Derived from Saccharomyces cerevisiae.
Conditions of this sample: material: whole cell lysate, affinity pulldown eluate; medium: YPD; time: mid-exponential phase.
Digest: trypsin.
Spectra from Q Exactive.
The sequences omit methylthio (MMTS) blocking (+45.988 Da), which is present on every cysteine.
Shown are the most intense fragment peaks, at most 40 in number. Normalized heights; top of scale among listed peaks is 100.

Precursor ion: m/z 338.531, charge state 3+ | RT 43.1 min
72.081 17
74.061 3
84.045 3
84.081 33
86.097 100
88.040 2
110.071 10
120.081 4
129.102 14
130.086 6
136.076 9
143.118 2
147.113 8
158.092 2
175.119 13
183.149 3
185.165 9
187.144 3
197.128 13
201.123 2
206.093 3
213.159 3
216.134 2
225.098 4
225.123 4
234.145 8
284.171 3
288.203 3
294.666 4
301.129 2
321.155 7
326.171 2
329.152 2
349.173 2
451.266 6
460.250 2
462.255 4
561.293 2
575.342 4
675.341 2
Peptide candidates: {"KPLDLYHK": "90%"}
Modifications: none; Chemical formula: C48H76N12O12; Explained intensity: 60%; Observed mass: 1012.571 Da
Peak annotations: 147.11 [y1]; 74.06 [y1^2]; 284.17 [y2]; 675.34 [y5]; 129.10 [y1-H2O]; 130.09 [y1-NH3]; 301.13 [internal YH]; 326.17 [internal PLD]; 84.08 [imm(K-NH3)]; 86.10 [imm(L/I)]; 88.04 [imm(D)]; 110.07 [imm(H)]; 136.08 [imm(Y)]